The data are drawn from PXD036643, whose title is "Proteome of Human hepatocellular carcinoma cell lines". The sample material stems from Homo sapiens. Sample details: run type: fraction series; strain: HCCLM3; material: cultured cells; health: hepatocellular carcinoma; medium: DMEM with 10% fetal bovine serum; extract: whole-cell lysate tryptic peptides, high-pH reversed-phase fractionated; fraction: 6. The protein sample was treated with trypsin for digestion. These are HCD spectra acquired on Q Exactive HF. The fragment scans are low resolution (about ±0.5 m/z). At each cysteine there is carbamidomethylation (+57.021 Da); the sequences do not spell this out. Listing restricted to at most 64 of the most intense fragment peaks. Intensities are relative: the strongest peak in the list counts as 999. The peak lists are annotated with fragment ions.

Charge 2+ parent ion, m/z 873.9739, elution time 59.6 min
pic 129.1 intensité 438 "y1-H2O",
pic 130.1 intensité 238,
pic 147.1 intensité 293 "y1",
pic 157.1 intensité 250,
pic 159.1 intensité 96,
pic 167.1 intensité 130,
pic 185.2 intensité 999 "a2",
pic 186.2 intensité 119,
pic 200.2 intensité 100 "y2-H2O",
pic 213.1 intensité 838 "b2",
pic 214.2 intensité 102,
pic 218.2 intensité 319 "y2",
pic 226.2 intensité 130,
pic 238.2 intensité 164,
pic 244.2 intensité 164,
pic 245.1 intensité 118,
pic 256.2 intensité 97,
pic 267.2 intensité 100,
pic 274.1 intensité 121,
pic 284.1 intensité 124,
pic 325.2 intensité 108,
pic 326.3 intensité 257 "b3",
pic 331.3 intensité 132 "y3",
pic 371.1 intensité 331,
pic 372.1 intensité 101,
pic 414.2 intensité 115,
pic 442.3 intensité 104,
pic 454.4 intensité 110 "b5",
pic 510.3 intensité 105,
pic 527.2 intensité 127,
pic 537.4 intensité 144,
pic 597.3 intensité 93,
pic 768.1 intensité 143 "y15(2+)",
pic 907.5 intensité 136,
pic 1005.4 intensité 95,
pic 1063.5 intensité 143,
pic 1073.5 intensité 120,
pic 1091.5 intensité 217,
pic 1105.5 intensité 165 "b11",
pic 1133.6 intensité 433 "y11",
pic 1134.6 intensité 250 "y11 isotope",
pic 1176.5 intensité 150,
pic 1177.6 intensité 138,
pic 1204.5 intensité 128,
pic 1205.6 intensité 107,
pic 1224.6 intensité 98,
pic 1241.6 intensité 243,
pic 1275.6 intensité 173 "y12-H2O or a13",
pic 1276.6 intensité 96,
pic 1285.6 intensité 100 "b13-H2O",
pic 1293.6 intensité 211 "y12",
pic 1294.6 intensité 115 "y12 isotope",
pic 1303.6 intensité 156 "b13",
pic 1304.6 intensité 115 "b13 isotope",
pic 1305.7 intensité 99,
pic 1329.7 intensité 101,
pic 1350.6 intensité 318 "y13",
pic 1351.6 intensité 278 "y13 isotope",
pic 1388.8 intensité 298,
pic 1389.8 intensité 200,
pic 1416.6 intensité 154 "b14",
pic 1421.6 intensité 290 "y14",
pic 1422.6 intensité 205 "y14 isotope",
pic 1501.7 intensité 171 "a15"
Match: IVLAGCPEVSGPTLLAK, carrying a sodium ion in place of a proton (+21.982 Da) at an undetermined site (0.90)
Precursor neutral mass: 1745.933 Da